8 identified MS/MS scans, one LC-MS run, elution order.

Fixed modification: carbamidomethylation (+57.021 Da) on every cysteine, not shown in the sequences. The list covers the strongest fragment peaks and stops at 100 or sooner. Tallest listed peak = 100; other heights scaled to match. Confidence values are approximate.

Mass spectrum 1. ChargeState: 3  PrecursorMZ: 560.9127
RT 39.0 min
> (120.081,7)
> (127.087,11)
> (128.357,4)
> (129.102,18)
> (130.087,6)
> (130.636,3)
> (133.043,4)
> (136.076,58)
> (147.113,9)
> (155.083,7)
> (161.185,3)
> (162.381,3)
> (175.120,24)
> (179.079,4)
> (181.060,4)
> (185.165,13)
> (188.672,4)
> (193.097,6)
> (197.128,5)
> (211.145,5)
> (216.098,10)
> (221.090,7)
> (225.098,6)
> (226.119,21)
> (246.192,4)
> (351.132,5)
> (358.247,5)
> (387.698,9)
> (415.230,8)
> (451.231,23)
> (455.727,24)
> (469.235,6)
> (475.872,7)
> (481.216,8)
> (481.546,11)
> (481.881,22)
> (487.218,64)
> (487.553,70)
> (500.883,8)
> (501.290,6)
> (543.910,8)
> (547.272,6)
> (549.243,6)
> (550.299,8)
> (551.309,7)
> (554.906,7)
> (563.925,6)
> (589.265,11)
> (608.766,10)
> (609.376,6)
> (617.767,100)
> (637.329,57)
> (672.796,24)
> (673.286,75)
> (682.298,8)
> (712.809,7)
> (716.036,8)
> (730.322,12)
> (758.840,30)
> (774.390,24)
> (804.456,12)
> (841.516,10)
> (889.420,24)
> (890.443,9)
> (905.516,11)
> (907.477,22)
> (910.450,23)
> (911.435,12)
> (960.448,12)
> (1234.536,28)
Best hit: YGPQGGCADHSVFER selected as M+1, high
Species: Homo sapiens
Ion assignments: 120.081 is immonium F, 127.087 is GP-28 internal, 133.043 is immonium C(cam), 136.076 is immonium Y, 155.083 is GP internal, 175.120 is y1, 193.097 is a2, 221.090 is b2, 225.098 is HS internal, 226.119 is y3^2, 387.698 is y6^2, 451.231 is y3, 487.218 is y13^3, 487.553 is y13^3 13C, 550.299 is y4, 554.906 is parent-17^3, 589.265 is y10^2, 608.766 is y11-18^2, 617.767 is y11^2, 637.329 is y5, 672.796 is y12-18^2, 673.286 is y12-17^2, 730.322 is y13^2, 758.840 is y14^2, 774.390 is y6, 889.420 is y7, 960.448 is y8, 1234.536 is y11

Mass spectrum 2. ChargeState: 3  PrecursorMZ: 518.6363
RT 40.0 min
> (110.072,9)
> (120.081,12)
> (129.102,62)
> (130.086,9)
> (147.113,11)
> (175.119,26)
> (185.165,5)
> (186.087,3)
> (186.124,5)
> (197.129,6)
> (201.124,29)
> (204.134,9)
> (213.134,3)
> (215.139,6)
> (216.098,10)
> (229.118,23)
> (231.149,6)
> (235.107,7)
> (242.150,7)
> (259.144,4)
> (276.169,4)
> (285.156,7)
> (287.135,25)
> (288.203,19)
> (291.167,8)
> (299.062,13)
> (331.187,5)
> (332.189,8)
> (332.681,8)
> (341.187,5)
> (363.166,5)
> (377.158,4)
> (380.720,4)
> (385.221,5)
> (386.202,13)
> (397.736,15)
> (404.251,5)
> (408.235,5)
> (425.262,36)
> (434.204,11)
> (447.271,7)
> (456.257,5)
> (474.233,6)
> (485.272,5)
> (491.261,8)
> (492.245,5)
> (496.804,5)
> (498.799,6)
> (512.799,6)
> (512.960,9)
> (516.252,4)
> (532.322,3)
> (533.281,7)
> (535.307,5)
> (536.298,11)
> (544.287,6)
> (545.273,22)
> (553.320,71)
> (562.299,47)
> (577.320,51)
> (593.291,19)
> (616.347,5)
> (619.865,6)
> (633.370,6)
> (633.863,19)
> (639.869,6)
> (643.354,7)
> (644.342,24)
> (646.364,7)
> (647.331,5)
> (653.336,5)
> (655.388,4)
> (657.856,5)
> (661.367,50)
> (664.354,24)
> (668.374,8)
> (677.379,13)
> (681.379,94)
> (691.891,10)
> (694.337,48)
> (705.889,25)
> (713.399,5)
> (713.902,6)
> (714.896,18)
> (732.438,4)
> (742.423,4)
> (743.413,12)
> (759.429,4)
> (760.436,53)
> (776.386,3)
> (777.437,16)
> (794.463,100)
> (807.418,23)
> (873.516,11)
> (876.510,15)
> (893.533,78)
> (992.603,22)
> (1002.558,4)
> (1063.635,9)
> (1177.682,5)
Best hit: KFTNAVVLQQHIR, very high
Ion assignments: 110.072 is immonium H, 120.081 is immonium F, 175.119 is y1, 186.087 is NA internal, 213.134 is y3^2, 216.098 is TN internal, 242.150 is LQ internal, 259.144 is b2-17, 276.169 is b2, 285.156 is NAV internal, 287.135 is TNA internal, 288.203 is y2, 331.187 is b6^2, 332.681 is y5-17^2, 363.166 is FTN internal, 380.720 is b7^2, 386.202 is TNAV internal, 397.736 is y6^2, 408.235 is y3-17, 425.262 is y3, 434.204 is FTNA internal, 447.271 is y7^2, 474.233 is b4-17, 491.261 is b4, 496.804 is y8^2, 512.960 is parent-17^3, 532.322 is y9^2, 535.307 is y4-18, 536.298 is y4-17, 544.287 is b5-18, 545.273 is b5-17, 553.320 is y4, 562.299 is b5, 633.370 is a6, 639.869 is y11^2, 643.354 is b6-18, 644.342 is b6-17, 661.367 is b6, 664.354 is y5-17, 681.379 is y5, 713.399 is y12^2, 713.902 is y12^2 13C, 732.438 is a7, 742.423 is b7-18, 743.413 is b7-17, 760.436 is b7, 777.437 is y6-17, 794.463 is y6, 873.516 is b8, 876.510 is y7-17, 893.533 is y7, 992.603 is y8, 1063.635 is y9, 1177.682 is y10

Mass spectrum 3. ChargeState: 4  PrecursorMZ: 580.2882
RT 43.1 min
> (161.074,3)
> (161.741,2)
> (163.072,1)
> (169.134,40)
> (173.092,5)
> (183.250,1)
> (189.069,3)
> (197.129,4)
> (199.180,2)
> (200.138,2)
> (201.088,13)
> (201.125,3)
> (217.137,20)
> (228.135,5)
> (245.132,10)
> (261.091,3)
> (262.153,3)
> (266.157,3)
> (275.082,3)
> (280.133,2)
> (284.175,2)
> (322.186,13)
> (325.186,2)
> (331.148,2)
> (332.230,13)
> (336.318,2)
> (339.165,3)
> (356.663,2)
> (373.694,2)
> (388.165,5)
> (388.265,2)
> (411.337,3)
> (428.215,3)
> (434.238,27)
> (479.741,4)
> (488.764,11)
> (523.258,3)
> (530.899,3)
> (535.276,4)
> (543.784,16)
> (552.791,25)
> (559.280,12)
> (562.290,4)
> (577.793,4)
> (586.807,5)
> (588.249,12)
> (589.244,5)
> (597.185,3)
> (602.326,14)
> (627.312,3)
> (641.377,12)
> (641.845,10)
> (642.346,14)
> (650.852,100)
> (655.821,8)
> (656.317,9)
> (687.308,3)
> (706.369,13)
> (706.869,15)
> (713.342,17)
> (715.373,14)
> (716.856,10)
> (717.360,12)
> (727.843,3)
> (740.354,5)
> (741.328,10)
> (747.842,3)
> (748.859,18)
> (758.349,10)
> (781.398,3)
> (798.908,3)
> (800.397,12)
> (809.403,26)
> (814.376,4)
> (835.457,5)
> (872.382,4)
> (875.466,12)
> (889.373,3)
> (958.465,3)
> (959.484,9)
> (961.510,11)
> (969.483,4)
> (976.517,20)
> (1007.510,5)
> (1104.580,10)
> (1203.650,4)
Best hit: AELNCLGMEPVQTANSRN(+0.98)GKK, high
Species: Homo sapiens
Ion assignments: 161.074 is GM-28 internal, 169.134 is PV-28 internal, 173.092 is a2, 189.069 is GM internal, 197.129 is PV internal, 200.138 is LN-28 internal, 201.088 is b2, 228.135 is LN internal, 261.091 is ME internal, 275.082 is NC internal, 325.186 is PVQ internal, 332.230 is y3, 388.165 is LNC internal, 428.215 is b4, 434.238 is y12^3, 488.764 is y9^2, 543.784 is y10-18^2, 552.791 is y10^2, 588.249 is b5, 602.326 is y11^2, 641.845 is y12-18^2, 642.346 is y12-17^2, 650.852 is y12^2, 706.369 is y13-18^2, 706.869 is y13-17^2, 715.373 is y13^2, 741.328 is b7-17, 758.349 is b7, 800.397 is y15-18^2, 809.403 is y15^2, 875.466 is y8, 959.484 is y9-17, 976.517 is y9, 1104.580 is y10, 1203.650 is y11

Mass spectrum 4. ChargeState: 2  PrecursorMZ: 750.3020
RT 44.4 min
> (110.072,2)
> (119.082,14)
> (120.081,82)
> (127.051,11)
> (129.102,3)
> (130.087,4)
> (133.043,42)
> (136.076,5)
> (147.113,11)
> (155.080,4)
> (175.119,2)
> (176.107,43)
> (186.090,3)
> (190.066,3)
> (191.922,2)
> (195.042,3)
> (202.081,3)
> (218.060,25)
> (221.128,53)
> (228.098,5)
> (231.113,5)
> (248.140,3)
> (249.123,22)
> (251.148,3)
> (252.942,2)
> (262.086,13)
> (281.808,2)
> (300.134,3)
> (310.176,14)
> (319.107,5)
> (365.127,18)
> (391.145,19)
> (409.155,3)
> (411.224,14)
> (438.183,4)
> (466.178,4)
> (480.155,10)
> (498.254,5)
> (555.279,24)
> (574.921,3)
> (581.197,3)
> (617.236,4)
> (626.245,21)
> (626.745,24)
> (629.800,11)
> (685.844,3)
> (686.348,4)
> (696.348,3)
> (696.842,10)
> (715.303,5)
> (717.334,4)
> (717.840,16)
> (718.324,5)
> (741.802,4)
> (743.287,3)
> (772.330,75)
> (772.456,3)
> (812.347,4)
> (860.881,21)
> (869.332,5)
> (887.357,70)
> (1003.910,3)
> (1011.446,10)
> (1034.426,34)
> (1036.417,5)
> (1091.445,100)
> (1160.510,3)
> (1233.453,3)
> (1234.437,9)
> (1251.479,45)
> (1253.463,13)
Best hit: FTCGFDGCGSTYK, very high
Species: Homo sapiens
Ion assignments: 120.081 is immonium F, 129.102 is y1-18, 130.087 is y1-17, 133.043 is immonium C(cam), 136.076 is immonium Y, 147.113 is y1, 190.066 is CG-28 internal, 218.060 is CG internal, 221.128 is a2, 231.113 is b2-18, 249.123 is b2, 262.086 is TC internal, 310.176 is y2, 319.107 is TCG internal, 365.127 is CGF internal, 391.145 is b3-18, 409.155 is b3, 411.224 is y3, 438.183 is a4, 466.178 is b4, 480.155 is CGFD internal, 498.254 is y4, 555.279 is y5, 617.236 is y11-18^2, 626.245 is y11^2, 626.745 is y11^2 13C, 715.303 is y6, 772.330 is y7, 887.357 is y8, 1034.426 is y9, 1091.445 is y10, 1233.453 is y11-18, 1234.437 is y11-17, 1251.479 is y11

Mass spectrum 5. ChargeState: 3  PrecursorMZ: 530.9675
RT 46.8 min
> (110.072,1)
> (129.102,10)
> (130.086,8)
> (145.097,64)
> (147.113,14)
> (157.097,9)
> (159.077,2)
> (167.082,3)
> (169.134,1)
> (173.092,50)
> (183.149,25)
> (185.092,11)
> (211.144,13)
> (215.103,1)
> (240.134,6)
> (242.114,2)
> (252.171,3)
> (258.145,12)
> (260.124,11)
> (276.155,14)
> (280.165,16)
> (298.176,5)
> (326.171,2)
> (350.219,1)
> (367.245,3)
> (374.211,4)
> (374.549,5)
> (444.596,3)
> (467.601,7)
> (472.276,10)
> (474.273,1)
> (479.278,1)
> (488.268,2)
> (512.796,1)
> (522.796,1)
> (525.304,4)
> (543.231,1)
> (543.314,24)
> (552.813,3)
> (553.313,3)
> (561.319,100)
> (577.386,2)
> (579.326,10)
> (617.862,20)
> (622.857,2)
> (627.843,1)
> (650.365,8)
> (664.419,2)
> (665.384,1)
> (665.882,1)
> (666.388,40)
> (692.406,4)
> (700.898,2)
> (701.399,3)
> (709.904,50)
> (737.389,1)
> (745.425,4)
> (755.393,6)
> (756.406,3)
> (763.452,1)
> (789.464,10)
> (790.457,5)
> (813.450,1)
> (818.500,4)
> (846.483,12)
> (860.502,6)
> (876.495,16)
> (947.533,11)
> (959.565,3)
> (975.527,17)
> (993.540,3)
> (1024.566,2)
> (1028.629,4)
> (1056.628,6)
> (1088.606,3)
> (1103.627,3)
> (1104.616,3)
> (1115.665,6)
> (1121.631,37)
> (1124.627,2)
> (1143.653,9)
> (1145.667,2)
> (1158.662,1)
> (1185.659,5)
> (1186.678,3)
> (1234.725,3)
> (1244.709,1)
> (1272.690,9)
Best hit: TASPLPLRPDAPVEK, very high
Species: Homo sapiens
Ion assignments: 129.102 is y1-18, 130.086 is y1-17, 145.097 is a2, 147.113 is y1, 157.097 is SP-28 internal, 159.077 is AS internal, 167.082 is SP-18 internal, 173.092 is b2, 183.149 is PL-28 internal, 185.092 is SP internal, 211.144 is PL internal, 242.114 is b3-18, 258.145 is y2-18, 260.124 is b3, 276.155 is y2, 280.165 is SPL-18 internal, 298.176 is SPL internal, 326.171 is PVE internal, 367.245 is PLR internal, 444.596 is y12^3, 472.276 is y4, 512.796 is y9^2, 525.304 is y5-18, 543.314 is y5, 561.319 is y10^2, 577.386 is PLPLR internal, 579.326 is PLRPD internal, 617.862 is y11^2, 650.365 is PLRPDA internal, 666.388 is y12^2, 700.898 is y13-18^2, 701.399 is y13-18^2 13C, 709.904 is y13^2, 737.389 is y7-18, 745.425 is y14^2, 755.393 is y7, 1103.627 is y10-18, 1121.631 is y10, 1234.725 is y11

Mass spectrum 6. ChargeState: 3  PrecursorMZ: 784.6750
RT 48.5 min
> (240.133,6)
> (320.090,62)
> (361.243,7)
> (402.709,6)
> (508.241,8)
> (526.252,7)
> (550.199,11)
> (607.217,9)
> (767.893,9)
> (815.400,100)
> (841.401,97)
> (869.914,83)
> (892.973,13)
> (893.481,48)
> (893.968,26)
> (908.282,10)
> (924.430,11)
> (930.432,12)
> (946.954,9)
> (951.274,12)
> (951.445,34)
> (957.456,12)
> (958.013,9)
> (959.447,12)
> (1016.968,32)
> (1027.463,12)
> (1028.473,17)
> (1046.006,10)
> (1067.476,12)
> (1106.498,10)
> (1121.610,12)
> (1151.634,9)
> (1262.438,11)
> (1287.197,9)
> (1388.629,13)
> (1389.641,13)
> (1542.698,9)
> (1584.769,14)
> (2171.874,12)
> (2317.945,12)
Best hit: DGM(+15.99)MYGPPVGTYHDPSAQEAGR, high
Species: Homo sapiens
Ion assignments: 320.090 is b3, 550.199 is b5-64, 607.217 is b6-64, 815.400 is y8, 841.401 is y16^2, 869.914 is y17^2, 930.432 is y9, 951.445 is y18^2, 1016.968 is y19^2, 1067.476 is y10, 1388.629 is y13, 1389.641 is y13 13C, 1584.769 is y15

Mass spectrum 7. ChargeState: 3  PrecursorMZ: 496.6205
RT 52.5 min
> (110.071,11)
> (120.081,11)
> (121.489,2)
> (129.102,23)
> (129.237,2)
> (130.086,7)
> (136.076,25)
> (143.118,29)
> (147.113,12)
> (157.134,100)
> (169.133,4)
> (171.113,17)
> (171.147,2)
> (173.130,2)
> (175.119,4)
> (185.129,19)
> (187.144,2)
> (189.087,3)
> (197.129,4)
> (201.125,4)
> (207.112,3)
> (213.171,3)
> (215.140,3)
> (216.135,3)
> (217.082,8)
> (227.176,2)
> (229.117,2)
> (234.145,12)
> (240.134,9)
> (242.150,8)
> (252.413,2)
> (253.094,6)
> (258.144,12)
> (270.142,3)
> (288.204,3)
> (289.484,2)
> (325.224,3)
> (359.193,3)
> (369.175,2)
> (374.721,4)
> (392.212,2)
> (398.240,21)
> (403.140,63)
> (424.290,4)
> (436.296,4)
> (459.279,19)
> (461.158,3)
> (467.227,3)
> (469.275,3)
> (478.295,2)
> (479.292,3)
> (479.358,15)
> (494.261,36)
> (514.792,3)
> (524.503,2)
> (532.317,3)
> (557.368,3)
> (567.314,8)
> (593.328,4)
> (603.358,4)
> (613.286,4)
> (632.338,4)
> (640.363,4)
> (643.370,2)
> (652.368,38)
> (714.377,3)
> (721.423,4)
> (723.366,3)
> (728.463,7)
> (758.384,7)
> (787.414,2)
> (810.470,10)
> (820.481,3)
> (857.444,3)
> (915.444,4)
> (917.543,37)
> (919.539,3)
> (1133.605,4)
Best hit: AIGISEPVKVPYSK, very high
Species: Homo sapiens
Ion assignments: 129.102 is y1-18, 130.086 is y1-17, 136.076 is immonium Y, 143.118 is IG-28 internal, 147.113 is y1, 157.134 is a2, 169.133 is PV-28 internal, 171.113 is IG internal, 173.130 is IS-28 internal, 185.129 is b2, 189.087 is SE-28 internal, 197.129 is PV internal, 201.125 is IS internal, 216.135 is y2-18, 217.082 is SE internal, 234.145 is y2, 240.134 is GIS-18 internal, 242.150 is b3, 258.144 is GIS internal, 325.224 is PVK internal, 424.290 is PVKV internal, 459.279 is y8^2, 494.261 is y4, 514.792 is y9-18^2, 567.314 is y10^2, 593.328 is y5, 643.370 is y12-18^2, 652.368 is y12^2, 721.423 is y6, 820.481 is y7, 917.543 is y8, 1133.605 is y10

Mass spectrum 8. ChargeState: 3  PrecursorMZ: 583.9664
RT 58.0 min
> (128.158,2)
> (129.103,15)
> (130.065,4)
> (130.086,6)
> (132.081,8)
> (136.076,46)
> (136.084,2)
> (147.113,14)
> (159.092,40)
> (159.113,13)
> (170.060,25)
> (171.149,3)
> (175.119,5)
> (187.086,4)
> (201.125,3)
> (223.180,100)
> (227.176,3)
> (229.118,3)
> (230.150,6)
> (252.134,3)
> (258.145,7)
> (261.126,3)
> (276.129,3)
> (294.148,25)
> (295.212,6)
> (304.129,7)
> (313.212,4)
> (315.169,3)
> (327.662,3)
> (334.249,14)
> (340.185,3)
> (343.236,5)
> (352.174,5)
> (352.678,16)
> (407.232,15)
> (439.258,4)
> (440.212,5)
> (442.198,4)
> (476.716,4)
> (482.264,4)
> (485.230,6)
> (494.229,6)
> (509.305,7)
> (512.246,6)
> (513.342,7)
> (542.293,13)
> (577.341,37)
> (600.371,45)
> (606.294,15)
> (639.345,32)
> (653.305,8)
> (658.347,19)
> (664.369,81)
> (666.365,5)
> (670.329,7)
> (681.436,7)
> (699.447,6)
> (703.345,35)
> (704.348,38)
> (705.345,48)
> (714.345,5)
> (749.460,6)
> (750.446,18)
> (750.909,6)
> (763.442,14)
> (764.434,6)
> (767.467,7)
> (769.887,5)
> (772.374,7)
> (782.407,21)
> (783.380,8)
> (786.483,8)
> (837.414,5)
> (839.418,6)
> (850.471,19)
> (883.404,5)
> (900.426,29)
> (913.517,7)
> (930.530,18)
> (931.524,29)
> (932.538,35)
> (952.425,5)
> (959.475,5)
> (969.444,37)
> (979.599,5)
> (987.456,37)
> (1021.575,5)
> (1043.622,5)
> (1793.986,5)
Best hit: WPRTETESVSGLLM(+15.99)K, very high
Species: Homo sapiens
Ion assignments: 129.103 is y1-18, 130.086 is y1-17, 147.113 is y1, 159.092 is immonium W, 230.150 is y2-64, 258.145 is SGL internal, 294.148 is y2, 343.236 is y3-64, 407.232 is y3, 442.198 is b7-17^2, 485.230 is b8-18^2, 494.229 is b8^2, 513.342 is y5-64, 577.341 is y5, 600.371 is y6-64, 653.305 is b5-17, 664.369 is y6, 670.329 is b5, 714.345 is PRTETE internal, 763.442 is y7, 782.407 is y14^2, 850.471 is y8, 883.404 is b7-17, 900.426 is b7, 969.444 is b8-18, 987.456 is b8

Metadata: The sample was taken from Homo sapiens. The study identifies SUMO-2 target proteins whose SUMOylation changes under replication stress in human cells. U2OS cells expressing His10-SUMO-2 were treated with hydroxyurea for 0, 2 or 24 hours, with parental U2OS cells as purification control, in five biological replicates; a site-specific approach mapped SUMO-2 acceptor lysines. Sample conditions: strain: U2OS; treatment: hydroxyurea; time: 2 h; extract: His10-SUMO-2 conjugate purification (denaturing). Proteins were subjected to digestion with trypsin. Fragmented using HCD.